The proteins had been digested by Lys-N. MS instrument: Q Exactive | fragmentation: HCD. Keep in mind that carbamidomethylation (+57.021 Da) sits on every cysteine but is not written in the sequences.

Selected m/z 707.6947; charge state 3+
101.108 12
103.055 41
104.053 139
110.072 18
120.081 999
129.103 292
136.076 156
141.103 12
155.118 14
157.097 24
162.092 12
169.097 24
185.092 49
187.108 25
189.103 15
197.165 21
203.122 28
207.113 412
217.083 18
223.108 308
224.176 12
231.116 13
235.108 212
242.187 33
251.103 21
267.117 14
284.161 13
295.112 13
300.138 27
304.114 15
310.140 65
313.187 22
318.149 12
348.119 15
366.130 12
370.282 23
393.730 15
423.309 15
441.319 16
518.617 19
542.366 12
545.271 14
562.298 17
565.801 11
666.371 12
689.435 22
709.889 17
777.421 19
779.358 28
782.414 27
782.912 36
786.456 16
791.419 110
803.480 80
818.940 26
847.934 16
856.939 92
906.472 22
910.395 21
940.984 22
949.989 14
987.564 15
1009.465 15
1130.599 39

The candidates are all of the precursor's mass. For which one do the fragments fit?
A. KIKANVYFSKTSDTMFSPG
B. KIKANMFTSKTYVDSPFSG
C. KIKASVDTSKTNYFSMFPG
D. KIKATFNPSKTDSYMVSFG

Best fit: D
The matched b and y ions number 3 for A, 5 for B, 3 for C and 15 for D.

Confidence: 99%
Assigned peaks: 120.08 imm F, 207.11 SF-CO internal, 223.11 y2, 235.11 SF internal, 136.08 imm Y, 104.05 imm M, 791.42 b14^2, 856.94 b15^2, 803.48 b7, 310.14 y3, 185.09 PS internal, 782.91 b14-NH3^2, 242.19 b2, 203.12 MV-CO internal, 782.41 b14-H2O^2, 300.14 MVS-H2O internal, 187.11 VS internal, 169.10 VS-H2O internal, 157.10 PS-CO internal, 370.28 b3, 940.98 b17-H2O^2, 689.44 b6, 313.19 PSK internal, 906.47 b16^2, 251.10 SY internal, 217.08 TD internal, 709.89 b13^2, 847.93 b15-H2O^2, 786.46 b7-NH3, 441.32 b4, 304.11 TDS internal, 423.31 b4-H2O, 987.56 b9, 393.73 b7-NH3^2, 348.12 DSY-H2O internal, 949.99 b17^2, 267.12 YM-CO internal, 295.11 YM internal, 231.12 MV internal, 318.15 MVS internal, 366.13 DSY internal, 224.18 b2-H2O, 666.37 b12^2, 542.37 b5, 101.11 a1